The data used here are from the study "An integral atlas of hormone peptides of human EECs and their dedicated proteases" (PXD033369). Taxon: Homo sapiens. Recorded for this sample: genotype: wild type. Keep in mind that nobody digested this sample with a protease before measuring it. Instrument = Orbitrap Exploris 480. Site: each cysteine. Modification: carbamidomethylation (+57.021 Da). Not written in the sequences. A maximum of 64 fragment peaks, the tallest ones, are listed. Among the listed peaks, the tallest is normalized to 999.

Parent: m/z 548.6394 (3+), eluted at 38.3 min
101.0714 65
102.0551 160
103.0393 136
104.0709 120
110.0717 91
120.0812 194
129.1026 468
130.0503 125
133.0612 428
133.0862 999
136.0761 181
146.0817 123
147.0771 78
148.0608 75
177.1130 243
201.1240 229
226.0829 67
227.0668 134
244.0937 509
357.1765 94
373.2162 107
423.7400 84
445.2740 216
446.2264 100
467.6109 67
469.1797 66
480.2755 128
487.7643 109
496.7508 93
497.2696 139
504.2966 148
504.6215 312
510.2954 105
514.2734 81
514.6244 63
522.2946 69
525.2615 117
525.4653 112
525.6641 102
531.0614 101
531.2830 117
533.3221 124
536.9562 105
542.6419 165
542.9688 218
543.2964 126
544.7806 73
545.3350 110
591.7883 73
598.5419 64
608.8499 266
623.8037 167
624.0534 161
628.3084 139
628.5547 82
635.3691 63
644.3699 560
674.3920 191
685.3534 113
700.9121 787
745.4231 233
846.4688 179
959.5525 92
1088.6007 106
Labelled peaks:
148.0608,y1
545.3350,y4
674.3920,y5
745.4231,y6
373.2162,y6++
846.4688,y7
423.7400,y7++
959.5525,y8
480.2755,y8++
1088.6007,y9
608.8499,y10++
644.3699,y11++
700.9121,y12++
467.6109,y12+++
510.2954,y13+++
244.0937,b2
357.1765,b3
685.3534,b6
130.0503,y1-H2O
635.3691,y11-H2O++
226.0829,b2-H2O
227.0668,b2-NH3
542.6419,prec-H2O+++
542.9688,prec-NH3+++
101.0714,Imm-Q
102.0551,Imm-E
Likeliest peptide: DQLAKELTAEKRLE [confident, 99%]
Modified residues: none; Calculated monoisotopic mass: 1642.8890 Da; Mass error: +4.5 ppm; Intensity explained: 43%; Bonds covered: 11 of 13; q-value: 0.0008; Order not fixed by the main ion series: K11-L13